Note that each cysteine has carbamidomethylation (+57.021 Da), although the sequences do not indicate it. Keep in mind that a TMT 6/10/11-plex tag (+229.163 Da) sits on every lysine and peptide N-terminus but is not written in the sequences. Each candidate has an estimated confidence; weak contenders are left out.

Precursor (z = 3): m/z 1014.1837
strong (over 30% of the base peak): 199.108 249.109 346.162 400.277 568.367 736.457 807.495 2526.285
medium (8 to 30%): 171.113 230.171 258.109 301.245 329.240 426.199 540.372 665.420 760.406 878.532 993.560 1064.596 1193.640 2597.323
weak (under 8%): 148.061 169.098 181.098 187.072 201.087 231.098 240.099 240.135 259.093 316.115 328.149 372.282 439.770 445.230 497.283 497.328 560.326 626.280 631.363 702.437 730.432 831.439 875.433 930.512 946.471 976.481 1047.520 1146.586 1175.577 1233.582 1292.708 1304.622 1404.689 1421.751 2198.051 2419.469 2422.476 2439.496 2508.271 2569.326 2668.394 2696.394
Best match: VAPAPAAADAEVEQTDAESKDAVPTE, probability 0.99
Modifications: only the fixed ones; Molecular formula: C124[13C]8H212N30[15N]2O49; Monoisotopic mass: 3039.5290 Da; Error: +0.1 ppm; Explained intensity: 78%; Backbone bonds with an ion: 17 of 25; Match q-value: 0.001; Protein: A-kinase anchor protein 8 (AKAP8, O43823); Residues: 667-692
Identified fragments: y1 at 148.061, internal AP at 169.098, internal AV at 171.113, internal PT-H2O at 181.098, internal AD at 187.072, internal PT at 199.108, internal AE at 201.087, cleaved tag at 230.171, y2-H2O at 231.098, internal EQ-H2O at 240.099, internal APA at 240.135, y2 at 249.109, internal EQ at 258.109, a1 at 301.245, internal DAE at 316.115, y3-H2O at 328.149, b1 at 329.240, y3 at 346.162, a2 at 372.282, b2 at 400.277, internal PAAAD at 426.199, y4 at 445.230, b3 at 497.328, a4 at 540.372, internal SKD at 560.326, b4 at 568.367, internal SKDA at 631.363, b5 at 665.420, b6 at 736.457, b7 at 807.495, b8 at 878.532, b9 at 993.560, b10 at 1064.596, b11 at 1193.640, b12 at 1292.708, b13 at 1421.751, b21-NH3 at 2508.271

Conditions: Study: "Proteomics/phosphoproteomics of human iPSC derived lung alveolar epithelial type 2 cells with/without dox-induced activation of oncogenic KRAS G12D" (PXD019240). Organism: Homo sapiens. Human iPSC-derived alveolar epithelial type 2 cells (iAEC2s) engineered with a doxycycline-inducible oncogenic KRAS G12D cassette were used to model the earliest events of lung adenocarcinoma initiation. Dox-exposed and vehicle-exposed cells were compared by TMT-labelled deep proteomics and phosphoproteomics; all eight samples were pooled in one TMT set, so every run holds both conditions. Experimental condition: strain: iPSC line with NKX2-1 GFP and SFTPC tdTomato reporters; material: iPSC-derived alveolar epithelial type 2 cells; genotype: doxycycline-inducible KRAS G12D in AAVS1; extract: whole proteome; tmt mix: doxycycline vs vehicle. The enzyme used for digestion was trypsin. Note that the instrument was Q Exactive HF-X. The peak lists were processed by MaxQuant, which moves fragments of known charge to their 1+ m/z.